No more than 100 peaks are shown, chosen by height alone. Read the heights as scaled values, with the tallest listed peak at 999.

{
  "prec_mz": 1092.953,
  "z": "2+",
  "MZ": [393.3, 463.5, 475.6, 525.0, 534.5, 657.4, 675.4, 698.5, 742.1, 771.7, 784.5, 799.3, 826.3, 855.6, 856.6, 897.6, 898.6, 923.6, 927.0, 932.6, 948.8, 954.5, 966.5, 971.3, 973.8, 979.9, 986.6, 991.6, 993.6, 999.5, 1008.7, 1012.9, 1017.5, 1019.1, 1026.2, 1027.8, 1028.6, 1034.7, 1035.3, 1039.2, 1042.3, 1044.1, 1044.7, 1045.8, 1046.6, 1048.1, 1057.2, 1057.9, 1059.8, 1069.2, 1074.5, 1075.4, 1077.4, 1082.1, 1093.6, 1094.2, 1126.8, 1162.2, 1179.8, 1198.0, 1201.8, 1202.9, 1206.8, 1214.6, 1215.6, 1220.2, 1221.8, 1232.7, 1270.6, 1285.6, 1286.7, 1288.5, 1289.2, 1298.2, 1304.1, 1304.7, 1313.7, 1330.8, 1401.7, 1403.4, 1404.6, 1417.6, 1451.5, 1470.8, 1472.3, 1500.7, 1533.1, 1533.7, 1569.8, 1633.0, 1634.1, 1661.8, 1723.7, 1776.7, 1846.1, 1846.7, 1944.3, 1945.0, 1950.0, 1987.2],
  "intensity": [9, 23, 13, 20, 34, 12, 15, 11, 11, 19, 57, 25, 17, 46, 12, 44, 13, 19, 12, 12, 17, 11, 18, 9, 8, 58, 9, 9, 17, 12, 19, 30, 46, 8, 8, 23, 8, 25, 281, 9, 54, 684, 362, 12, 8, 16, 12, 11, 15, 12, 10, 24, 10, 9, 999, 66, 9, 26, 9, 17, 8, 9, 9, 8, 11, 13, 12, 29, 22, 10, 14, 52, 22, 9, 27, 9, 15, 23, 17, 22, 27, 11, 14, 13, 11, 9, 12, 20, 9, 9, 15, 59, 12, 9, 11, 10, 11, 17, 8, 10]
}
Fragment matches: 463.5 y5; 534.5 y6 +A; 784.5 y8 +SY; 855.6 y9 +A; 1661.8 y16; 897.6 b7; 1330.8 b11; 1401.7 b12 +A; 1270.6 y13-H2O; 923.6 y18-H3PO4²⁺; 979.9 y19-H3PO4²⁺; 799.3 b7-H3PO4; 966.5 b8-H2O; 1046.6 b9-H3PO4; 1232.7 b11-H3PO4; 1313.7 b11-NH3; 1044.1 p-H3PO4²⁺; 856.6 y9+i; 898.6 b7+i
Top hit: KLS[Phospho]DEEDSC[Carbamidomethyl]SVASYATSGAK - near certain, 99%
Formula: C85H138N23O40PS
Cleavages seen: 6 of 19
Source protein: Protein WVD2-like 3 (WDL3, Q84WL6)
Position in protein: 163-182
Species: Arabidopsis thaliana
Observed mass: 2183.891 Da
Order not shown by the fragments: K1-D4, E5-D7, S8-V11, S13-Y14, T16-K20

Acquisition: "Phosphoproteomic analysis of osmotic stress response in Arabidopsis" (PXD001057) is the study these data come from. Sampled organism(s): Arabidopsis thaliana. Sample conditions: strain: Columbia-0; genotype: wild type; time: 10 d growth, 5 min treatment; medium: modified Murashige and Skoog liquid medium with 1% sucrose; extract: soluble fraction, phosphopeptides enriched by TiO2; fraction: SCX fraction 8. Analysis was carried out on LTQ Orbitrap. MS2 resolution: low (0.5 m/z tolerance).